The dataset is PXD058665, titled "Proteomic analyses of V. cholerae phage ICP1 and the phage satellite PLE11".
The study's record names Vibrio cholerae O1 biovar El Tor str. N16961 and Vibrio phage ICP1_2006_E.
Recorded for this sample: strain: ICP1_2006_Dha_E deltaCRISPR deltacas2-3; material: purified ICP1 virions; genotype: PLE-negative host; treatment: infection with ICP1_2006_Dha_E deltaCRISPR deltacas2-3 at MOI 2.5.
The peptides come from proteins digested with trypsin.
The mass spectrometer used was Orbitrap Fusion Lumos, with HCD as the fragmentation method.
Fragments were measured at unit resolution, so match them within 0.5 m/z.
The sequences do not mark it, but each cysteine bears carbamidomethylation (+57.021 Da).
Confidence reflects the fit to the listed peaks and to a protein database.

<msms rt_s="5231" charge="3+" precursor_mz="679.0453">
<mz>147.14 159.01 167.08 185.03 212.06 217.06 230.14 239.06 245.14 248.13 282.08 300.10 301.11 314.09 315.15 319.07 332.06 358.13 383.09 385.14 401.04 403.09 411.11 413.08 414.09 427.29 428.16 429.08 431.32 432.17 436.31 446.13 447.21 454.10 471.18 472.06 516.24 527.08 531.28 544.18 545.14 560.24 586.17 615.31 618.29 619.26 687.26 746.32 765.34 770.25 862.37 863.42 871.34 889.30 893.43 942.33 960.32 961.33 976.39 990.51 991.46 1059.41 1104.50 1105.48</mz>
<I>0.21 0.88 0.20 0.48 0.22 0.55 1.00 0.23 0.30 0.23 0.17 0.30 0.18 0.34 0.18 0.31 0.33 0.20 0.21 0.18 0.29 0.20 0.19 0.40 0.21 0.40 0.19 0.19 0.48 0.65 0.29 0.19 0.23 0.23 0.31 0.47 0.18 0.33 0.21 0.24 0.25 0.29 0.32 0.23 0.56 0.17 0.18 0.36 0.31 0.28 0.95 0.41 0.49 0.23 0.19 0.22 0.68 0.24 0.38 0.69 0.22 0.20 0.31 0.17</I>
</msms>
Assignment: KTGAIN(deam)TTTAVNPFSVLATK
Confidence: fairly confident
Modifications: deamidation on N6
Monoisotopic mass: 2034.0997 Da
Bond coverage: 16 of 19
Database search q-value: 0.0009
Protein: Putative major head protein (ORF122, F1D1E5)
Protein positions: 168-187
Identified fragments: 147.14 -> y(1)+ | 212.06 -> b(2)-H2O+ | 230.14 -> b(2)+ | 248.13 -> y(2)+ | 319.07 -> y(3)+ | 358.13 -> b(4)+ | 383.09 -> y(7)++ | 432.17 -> y(4)+ | 454.10 -> b(5)-NH3+ | 471.18 -> b(5)+ | 531.28 -> y(5)+ | 586.17 -> b(6)+ | 615.31 -> y(12)-H2O++ | 618.29 -> y(6)+ | 619.26 -> y(6)+ M+1 | 687.26 -> b(7)+ | 765.34 -> y(7)+ | 770.25 -> b(8)-H2O+ | 862.37 -> y(8)+ | 863.42 -> y(8)+ M+1 | 871.34 -> b(9)-H2O+ | 889.30 -> b(9)+ | 942.33 -> b(10)-H2O+ | 960.32 -> b(10)+ | 961.33 -> b(10)+ M+1 | 976.39 -> y(9)+ | 1059.41 -> b(11)+